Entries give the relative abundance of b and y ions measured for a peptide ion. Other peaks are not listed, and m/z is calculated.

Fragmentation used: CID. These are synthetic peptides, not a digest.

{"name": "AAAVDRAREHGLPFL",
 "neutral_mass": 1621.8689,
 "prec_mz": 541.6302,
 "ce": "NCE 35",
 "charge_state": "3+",
 "mz": [214.119, 279.170, 292.661, 313.187, 328.180, 342.197, 376.223, 406.230, 406.719, 428.214, 470.752, 484.769, 489.307, 520.288, 567.792, 584.315, 598.338, 624.334, 655.852, 683.388, 705.386, 740.905, 746.394, 776.423, 811.453, 812.430, 968.531],
 "intensity": [44, 28, 2, 19, 245, 67, 187, 6, 6, 71, 46, 426, 72, 50, 28, 320, 27, 892, 25, 496, 843, 91, 999, 11, 1, 4, 56],
 "assignment": ["b3", "y2", "b6^2", "b4", "b7^2", "y6^2", "y3", "b8^2", "y7^2", "b5", "b9^2", "y8^2", "y4", "y9^2", "b11^2", "b6", "y10^2", "b12^2", "y11^2", "y6", "y12^2", "y13^2", "b14^2", "y14^2", "b8", "y7", "y8"]}

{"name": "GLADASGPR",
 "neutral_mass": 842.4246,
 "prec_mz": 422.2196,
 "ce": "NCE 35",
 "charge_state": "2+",
 "mz": [171.113, 175.119, 242.150, 244.135, 272.172, 301.648, 329.193, 337.167, 357.177, 393.709, 416.225, 428.214, 487.262, 515.246, 572.267, 602.289, 669.320, 673.326, 786.410],
 "intensity": [324, 19, 202, 12, 85, 58, 556, 174, 182, 18, 414, 185, 287, 338, 50, 496, 8, 999, 1],
 "assignment": ["b2", "y1", "b3", "y5^2", "y2", "y6^2", "y3", "y7^2", "b4", "y8^2", "y4", "b5", "y5", "b6", "b7", "y6", "b8", "y7", "y8"]}

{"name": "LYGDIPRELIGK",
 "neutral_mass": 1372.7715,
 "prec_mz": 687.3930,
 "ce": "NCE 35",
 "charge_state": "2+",
 "mz": [204.134, 277.155, 317.218, 334.176, 358.227, 406.753, 408.224, 430.302, 449.203, 463.295, 472.745, 520.809, 529.287, 549.319, 559.345, 562.287, 585.830, 614.340, 630.851, 659.340, 715.446, 812.499, 815.441, 925.583, 944.484, 1040.610, 1057.568, 1097.631, 1170.652, 1227.673, 1260.695],
 "intensity": [72, 105, 88, 31, 7, 36, 11, 55, 298, 392, 14, 45, 42, 434, 24, 105, 8, 30, 419, 107, 65, 999, 26, 491, 103, 56, 229, 472, 489, 159, 22],
 "assignment": ["y2", "b2", "y3", "b3", "y6^2", "y7^2", "b7^2", "y4", "b4", "y8^2", "b8^2", "y9^2", "b9^2", "y10^2", "y5", "b5", "b10^2", "b11^2", "y11^2", "b6", "y6", "y7", "b7", "y8", "b8", "y9", "b9", "y10", "b10", "b11", "y11"]}